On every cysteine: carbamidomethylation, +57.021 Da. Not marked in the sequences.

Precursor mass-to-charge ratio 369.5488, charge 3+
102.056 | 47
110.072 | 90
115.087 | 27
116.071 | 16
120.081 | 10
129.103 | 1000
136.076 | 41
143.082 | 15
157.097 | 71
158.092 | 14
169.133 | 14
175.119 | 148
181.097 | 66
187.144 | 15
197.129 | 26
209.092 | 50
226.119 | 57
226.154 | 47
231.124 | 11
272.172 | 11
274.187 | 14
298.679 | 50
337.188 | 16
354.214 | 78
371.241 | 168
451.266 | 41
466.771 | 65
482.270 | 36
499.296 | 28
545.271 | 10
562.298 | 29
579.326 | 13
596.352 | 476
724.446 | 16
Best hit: GVEPKPQPVR
Match confidence: very high
Theoretical neutral mass: 1105.6244 Da
Backbone bonds with an ion: 7 of 9
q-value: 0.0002
From protein: Small ribosomal subunit protein uS15m (mrps28, Q1K5G1)
Protein's organism: Neurospora crassa
Measured neutral mass: 1105.625 Da
Explained peaks:
- E immonium, 102.056
- a2, 129.103
- b2, 157.097
- y1-17, 158.092
- int(PV-28), 169.133
- y1, 175.119
- int(PV), 197.129
- int(PQ), 226.119
- int(PK), 226.154
- y2, 274.187
- y5(2+), 298.679
- y3-17, 354.214
- y3, 371.241
- int(PKPQ), 451.266
- y4-17, 482.270
- y4, 499.296
- y5-17, 579.326
- y5, 596.352
- y6, 724.446

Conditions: The sample is from Neurospora crassa. Sample details: strain: FGSC 2489; genotype: wild type; medium: Vogel's salts, pre-grown on 2% sucrose; treatment: D-galacturonic acid + L-rhamnose; dose: 1 mM each; time: 2 minute. Enzymatic digestion was performed using trypsin. Data acquired on Q Exactive.